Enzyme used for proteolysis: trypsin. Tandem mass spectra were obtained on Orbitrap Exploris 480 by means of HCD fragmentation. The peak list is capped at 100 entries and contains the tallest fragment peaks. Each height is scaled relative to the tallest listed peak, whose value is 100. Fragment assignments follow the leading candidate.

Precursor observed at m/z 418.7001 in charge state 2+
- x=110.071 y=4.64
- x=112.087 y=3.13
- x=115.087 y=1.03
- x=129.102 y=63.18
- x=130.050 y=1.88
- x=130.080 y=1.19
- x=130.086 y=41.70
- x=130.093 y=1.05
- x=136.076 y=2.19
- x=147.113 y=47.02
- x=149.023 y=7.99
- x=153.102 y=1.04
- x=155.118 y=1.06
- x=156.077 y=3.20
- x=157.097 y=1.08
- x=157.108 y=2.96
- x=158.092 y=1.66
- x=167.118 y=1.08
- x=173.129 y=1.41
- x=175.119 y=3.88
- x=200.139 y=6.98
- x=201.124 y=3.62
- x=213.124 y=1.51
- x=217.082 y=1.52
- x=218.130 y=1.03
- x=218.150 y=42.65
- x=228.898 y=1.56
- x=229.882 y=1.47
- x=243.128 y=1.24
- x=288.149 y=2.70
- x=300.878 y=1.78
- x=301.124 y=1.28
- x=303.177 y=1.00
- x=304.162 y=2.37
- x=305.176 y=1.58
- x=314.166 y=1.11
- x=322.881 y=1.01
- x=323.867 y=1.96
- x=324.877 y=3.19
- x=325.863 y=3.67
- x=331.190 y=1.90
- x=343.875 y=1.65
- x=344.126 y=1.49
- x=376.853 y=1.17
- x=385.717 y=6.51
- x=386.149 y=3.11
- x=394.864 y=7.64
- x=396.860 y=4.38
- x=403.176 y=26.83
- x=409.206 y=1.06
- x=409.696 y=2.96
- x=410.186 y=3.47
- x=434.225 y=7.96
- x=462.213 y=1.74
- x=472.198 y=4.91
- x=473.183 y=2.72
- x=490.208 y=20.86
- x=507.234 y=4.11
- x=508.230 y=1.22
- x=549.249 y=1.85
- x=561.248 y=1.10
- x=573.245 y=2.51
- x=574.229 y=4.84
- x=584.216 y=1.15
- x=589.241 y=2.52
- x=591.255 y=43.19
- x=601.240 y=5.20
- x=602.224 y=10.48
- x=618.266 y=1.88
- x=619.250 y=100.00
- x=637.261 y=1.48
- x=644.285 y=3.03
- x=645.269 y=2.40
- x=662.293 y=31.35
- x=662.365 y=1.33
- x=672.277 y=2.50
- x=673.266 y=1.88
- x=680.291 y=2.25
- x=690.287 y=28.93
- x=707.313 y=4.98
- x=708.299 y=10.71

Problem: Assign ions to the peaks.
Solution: y1 (147.113); y2 (218.150); y4 (434.225); y5 (549.249); y6 (680.291); b2 (288.149); b3 (403.176); b4 (490.208); b5 (619.250); b6 (690.287); y1-18 (129.102); y1-17 (130.086); y2-18 (200.139); y2-17 (201.124); b3-17 (386.149); b4-18 (472.198); b4-17 (473.183); b5-18 (601.240); b5-17 (602.224); b5-18^2+ (301.124); b6-18 (672.277); b6-17 (673.266); a4 (462.213); a5 (591.255); a6 (662.293); parent-18^2+ (409.696); parent-17^2+ (410.186); internal-SE (217.082); imm(R-17) (112.087)

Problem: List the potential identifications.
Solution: RMDSEAK (near certain)

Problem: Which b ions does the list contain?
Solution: b2, b3, b4, b5 and b6.

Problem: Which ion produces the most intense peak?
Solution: The peak at m/z 619.250 is the ion b5, which here means the first 5 residues (RMDSE), charge 1+.

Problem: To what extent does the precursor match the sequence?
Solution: The m/z should be 418.7002 in theory, so the error is -0.2 ppm.

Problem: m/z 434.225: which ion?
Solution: That peak, m/z 434.225, is y4: the last 4 residues (SEAK), charge 1+.